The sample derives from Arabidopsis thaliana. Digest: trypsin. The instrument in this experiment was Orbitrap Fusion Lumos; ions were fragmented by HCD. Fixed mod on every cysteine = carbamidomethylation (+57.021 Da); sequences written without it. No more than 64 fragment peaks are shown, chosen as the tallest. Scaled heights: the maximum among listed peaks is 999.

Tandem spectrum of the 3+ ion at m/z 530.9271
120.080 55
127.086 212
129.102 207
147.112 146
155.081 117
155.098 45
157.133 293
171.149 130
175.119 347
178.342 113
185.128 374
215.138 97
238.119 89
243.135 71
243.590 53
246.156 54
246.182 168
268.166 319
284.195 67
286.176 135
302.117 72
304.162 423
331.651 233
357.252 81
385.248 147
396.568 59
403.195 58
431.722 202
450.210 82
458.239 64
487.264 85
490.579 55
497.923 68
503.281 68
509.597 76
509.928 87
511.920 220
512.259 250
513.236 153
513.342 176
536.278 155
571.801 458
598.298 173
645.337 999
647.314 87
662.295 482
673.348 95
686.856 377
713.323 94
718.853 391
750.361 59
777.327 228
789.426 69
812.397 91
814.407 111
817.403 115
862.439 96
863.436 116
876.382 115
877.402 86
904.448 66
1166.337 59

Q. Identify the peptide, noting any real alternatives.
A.
1) GPM(ox)FATRPTENPTR: 99%

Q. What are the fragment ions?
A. {"y1": 175.119, "y4": 487.264, "y7": 814.407, "y9++": 536.278, "y10++": 571.801, "y11++": 645.337, "y12++": 718.853, "y13+++": 511.920, "b2": 155.081, "b3": 302.117, "y5-H2O": 598.298, "y12-CH4SO++": 686.856, "b3-CH4SO": 238.119, "a2": 127.086, "parent-CH4SO+++": 509.597, "imm(F)": 120.080, "parent-CH4SO+++ iso1": 509.928, "y13+++ iso1": 512.259}